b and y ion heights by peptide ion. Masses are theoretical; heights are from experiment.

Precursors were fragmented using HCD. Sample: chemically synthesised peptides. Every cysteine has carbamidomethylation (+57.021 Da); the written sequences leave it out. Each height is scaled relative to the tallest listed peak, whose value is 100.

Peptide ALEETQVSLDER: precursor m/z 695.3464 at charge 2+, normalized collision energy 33
175.119[18](y1+)  185.128[65](b2+)  304.162[82](y2+)
314.171[18](b3+)  419.188[17](y3+)  423.719[1](y7++)
443.214[10](b4+)  474.243[2](y8++)  532.273[13](y4+)
544.261[5](b5+)  619.305[100](y5+)  672.320[3](b6+)
718.373[65](y6+)  771.388[3](b7+)  846.432[44](y7+)
947.479[69](y8+)  1076.522[46](y9+)  1205.564[44](y10+)

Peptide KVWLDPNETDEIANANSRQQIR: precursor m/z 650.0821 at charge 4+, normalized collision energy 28
175.119[3](y1+)  228.171[4](b2+)  394.230[2](y6++)
414.250[5](b3+)  451.252[1](y7++)  486.770[8](y8++)
491.753[3](b8++)  527.334[12](b4+)  543.792[20](y9++)
579.310[100](y10++)  599.791[2](b10++)  635.852[66](y11++)
642.361[37](b5+)  652.656[7](y17+++)  664.312[7](b11++)
685.336[2](b18+++)  700.374[48](y12++)  739.414[3](b6+)
757.887[55](y13++)  808.411[30](y14++)  853.457[6](b7+)
872.932[9](y15++)  929.954[5](y16++)  978.480[2](y17++)
982.499[5](b8+)  1027.500[3](b18++)  1198.574[2](b10+)
1327.616[6](b11+)

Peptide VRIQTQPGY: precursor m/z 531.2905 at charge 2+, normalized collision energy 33
182.081[18](y1+)  239.103[10](y2+)  256.177[4](b2+)
299.687[3](b5++)  336.155[83](y3+)  363.716[2](b6++)
369.261[2](b3+)  412.243[1](b7++)  497.319[14](b4+)
598.367[13](b5+)  726.426[100](b6+)  880.500[12](b8+)

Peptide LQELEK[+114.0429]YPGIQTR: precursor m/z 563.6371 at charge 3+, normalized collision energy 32
175.119[3](y1+)  242.150[17](b2+)  276.167[3](y2+)
336.195[25](y6++)  371.193[9](b3+)  404.225[9](y3+)
417.727[2](y7++)  484.277[2](b4+)  517.309[4](y4+)
538.796[2](y8++)  574.331[21](y5+)  603.317[2](y9++)
613.319[3](b5+)  659.859[1](y10++)  671.383[100](y6+)
724.381[1](y11++)  834.447[17](y7+)  855.457[3](b6+)
1018.520[1](b7+)  1076.585[3](y8+)  1205.627[1](y9+)

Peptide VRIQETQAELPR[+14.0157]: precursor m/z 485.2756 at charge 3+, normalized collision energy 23
143.597[1](y2++)  189.135[4](y1+)  200.139[1](y3++)
256.177[6](b2+)  286.187[29](y2+)  300.179[7](y5++)
313.685[8](b5++)  364.208[24](y6++)  369.261[3](b3+)
399.271[34](y3+)  414.732[4](y7++)  428.238[17](b7++)
463.756[14](b8++)  479.254[75](y8++)  497.319[20](b4+)
528.314[62](y4+)  599.351[100](y5+)  626.362[38](b5+)
727.410[47](y6+)  828.457[3](y7+)  855.468[21](b7+)
926.505[7](b8+)  1055.548[5](b9+)

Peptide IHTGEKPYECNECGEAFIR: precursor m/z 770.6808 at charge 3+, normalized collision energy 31
175.119[29](y1+)  251.150[100](b2+)  288.203[8](y2+)
352.198[13](b3+)  435.271[9](y3+)  506.309[20](y4+)
538.262[6](b5+)  628.263[4](y10++)  635.351[8](y5+)
666.357[6](b6+)  692.373[38](y6+)  822.843[20](y13++)
838.346[4](b14++)  852.403[54](y7+)  886.890[15](y14++)
938.385[5](b16++)  951.411[4](y15++)  979.922[19](y16++)
981.446[25](y8+)  1030.446[78](y17++)  1055.516[4](b9+)
1095.489[17](y9+)  1255.519[22](y10+)  1384.562[9](y11+)
1547.625[4](y12+)  1644.678[42](y13+)

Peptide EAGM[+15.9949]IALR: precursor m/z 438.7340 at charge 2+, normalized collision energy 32
175.119[50](y1+)  201.087[4](b2+)  258.108[4](b3+)
288.203[32](y2+)  310.183[4](y5++)  338.694[2](y6++)
359.240[100](y3+)  472.324[91](y4+)  619.360[6](y5+)
676.381[23](y6+)  747.418[5](y7+)

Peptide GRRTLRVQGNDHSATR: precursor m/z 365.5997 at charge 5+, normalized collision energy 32
175.119[16](y1+)  185.619[3](b3++)  214.130[1](b2+)
236.143[2](b4++)  247.493[1](b6+++)  276.167[15](y2+)
286.151[5](y5++)  292.685[2](b5++)  347.204[28](y3+)
380.223[15](b10+++)  418.566[100](b11+++)  420.270[8](b7++)
429.197[1](y8++)  434.236[57](y4+)  464.252[2](b12+++)
512.810[3](b9++)  569.831[6](b10++)  571.295[1](y5+)
627.345[3](b11++)